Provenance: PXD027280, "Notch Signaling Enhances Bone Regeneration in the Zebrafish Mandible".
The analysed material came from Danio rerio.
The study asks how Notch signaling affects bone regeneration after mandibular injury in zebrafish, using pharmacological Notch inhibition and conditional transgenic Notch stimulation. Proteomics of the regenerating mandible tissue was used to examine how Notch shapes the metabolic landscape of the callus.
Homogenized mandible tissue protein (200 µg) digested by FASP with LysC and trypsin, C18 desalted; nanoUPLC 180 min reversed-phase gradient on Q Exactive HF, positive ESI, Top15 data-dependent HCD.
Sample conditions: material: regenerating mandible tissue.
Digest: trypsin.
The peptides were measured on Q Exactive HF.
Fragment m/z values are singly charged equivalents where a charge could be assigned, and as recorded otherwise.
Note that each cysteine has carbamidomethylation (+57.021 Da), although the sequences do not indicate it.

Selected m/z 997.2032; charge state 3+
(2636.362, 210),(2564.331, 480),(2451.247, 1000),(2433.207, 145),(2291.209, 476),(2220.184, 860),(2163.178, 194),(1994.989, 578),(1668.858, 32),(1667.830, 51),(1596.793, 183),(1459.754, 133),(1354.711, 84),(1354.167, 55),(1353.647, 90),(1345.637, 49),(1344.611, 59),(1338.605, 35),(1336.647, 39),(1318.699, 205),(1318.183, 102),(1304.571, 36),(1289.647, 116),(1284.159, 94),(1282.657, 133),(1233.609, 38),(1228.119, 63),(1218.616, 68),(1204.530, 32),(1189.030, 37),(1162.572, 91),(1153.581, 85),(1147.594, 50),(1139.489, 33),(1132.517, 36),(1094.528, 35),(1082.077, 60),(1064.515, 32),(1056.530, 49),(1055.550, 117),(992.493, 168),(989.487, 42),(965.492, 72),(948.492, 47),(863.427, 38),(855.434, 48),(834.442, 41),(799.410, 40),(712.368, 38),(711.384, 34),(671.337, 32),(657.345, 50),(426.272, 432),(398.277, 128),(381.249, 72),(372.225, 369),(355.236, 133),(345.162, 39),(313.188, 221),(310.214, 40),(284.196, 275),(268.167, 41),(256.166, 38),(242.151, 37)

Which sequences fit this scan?
GLIAAICAGPTALLAHGIAYGSTVTTHPGAK
Certainty: 0.98

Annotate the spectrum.
2451.247 is y25 | 2220.184 is y23 | 2564.331 is y26 | 2291.209 is y24 | 426.272 is b5 | 372.225 is y4 | 284.196 is b3 | 2163.178 is y22 | 1596.793 is y16 | 2433.207 is y25-H2O | 1282.657 is y26^2 | 1459.754 is y15 | 355.236 is b4 | 398.277 is a5 | 1055.550 is y11 | 1289.647 is y13 | 1318.183 is y27^2 | 1218.616 is y12 | 1082.077 is y22^2 | 1667.830 is y17 | 834.442 is y17^2 | 345.162 is internal-AIC | 256.166 is internal-IAA | 242.151 is internal-GIA | 711.384 is y7

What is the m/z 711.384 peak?
m/z 711.384 is labelled y7, which refers to the last 7 residues (TTHPGAK), charge 1+.

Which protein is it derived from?
Parkinson disease protein 7 homolog (park7, Q5XJ36), residues 100 to 130.

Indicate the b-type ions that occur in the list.
b3, b4 and b5.

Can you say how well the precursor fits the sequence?
Using the theoretical m/z of 997.2024, one obtains an error of +0.8 ppm.